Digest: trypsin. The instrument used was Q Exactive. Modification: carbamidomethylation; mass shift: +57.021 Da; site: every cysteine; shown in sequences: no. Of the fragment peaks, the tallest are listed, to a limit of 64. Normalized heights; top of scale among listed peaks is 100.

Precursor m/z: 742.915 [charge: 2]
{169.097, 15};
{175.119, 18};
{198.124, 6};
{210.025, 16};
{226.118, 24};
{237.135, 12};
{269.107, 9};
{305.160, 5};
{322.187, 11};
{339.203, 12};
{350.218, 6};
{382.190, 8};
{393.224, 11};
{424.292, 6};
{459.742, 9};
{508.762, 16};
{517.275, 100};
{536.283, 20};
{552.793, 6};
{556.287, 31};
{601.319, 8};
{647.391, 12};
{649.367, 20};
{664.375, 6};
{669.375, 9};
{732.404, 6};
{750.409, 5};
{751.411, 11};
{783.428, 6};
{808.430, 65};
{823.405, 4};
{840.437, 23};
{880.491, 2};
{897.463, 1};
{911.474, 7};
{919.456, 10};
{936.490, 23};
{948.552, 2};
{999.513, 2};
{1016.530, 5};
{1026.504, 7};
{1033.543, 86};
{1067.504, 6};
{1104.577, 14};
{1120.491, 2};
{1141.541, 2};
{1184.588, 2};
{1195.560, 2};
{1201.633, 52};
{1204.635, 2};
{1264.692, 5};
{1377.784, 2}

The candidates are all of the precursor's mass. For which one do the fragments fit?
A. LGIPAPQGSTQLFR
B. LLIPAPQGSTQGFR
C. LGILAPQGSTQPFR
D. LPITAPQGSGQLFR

A, which is LGIPAPQGSTQLFR. Totals of matched b and y ions: 12 for A, 2 for B, 4 for C and 2 for D.

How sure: 0.99
Fragment ions: 517.275 (y(9)(2+)), 1033.543 (y(9)), 808.430 (y(7)), 1201.633 (y(11)), 226.118 (int PQ), 936.490 (y(8)), 175.119 (y(1)), 508.762 (y(9)-NH3(2+)), 169.097 (int PA), 1104.577 (y(10)), 339.203 (int GIPA), 751.411 (y(6)), 322.187 (y(2)), 919.456 (y(8)-NH3), 459.742 (y(8)-H2O(2+)), 601.319 (y(11)(2+)), 552.793 (y(10)(2+)), 198.124 (int PQ-CO), 664.375 (y(5)), 305.160 (y(2)-NH3)